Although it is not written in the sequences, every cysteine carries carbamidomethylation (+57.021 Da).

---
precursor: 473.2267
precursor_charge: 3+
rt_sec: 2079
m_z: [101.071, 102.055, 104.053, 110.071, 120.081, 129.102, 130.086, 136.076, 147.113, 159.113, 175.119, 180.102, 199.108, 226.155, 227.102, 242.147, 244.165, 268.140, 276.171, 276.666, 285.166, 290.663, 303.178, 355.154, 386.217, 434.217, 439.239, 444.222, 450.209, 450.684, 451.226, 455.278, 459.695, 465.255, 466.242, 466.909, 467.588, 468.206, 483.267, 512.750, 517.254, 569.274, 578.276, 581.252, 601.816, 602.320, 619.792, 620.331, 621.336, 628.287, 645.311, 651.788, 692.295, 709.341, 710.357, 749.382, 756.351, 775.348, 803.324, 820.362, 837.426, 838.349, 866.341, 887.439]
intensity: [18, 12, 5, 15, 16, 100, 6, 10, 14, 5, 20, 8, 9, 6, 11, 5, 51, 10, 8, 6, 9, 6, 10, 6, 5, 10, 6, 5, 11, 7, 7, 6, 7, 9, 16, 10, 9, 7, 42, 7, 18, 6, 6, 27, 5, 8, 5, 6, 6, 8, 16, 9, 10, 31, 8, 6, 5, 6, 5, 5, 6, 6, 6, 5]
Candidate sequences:
* QRPTPEQM[Oxidation]MQR (confidence 65%)
* QRPTPEQMM[Oxidation]QR (confidence 35%)
Positional isomers that this scan does not fully resolve.
Measured neutral mass: 1416.658 Da
Peak identities under the best match:
| m/z | ion |
|---|---|
| 483.267 | b4 |
| 709.341 | prec++ |
| 581.252 | y4 |
| 175.119 | y1 |
| 517.254 | y4-CH4SO |
| 101.071 | a1 |
| 466.242 | b4-NH3 |
| 645.311 | y10++ |
| 102.055 | immonium E |
| 268.140 | b2-NH3 |
| 303.178 | y2 |
| 434.217 | y3 |
| 465.255 | b4-H2O |
| 285.166 | b2 |
| 459.695 | y7-NH3++ |
| 468.206 | y7++ |
| 837.426 | b7 |
| 838.349 | y6 |
| 355.154 | y5++ |
| 290.663 | b5++ |
| 104.053 | immonium M |

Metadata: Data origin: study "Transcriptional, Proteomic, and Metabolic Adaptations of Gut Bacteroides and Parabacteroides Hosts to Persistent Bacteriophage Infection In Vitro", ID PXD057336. The protease used was trypsin. The instrument was Orbitrap Exploris 480, and the fragmentation method was HCD.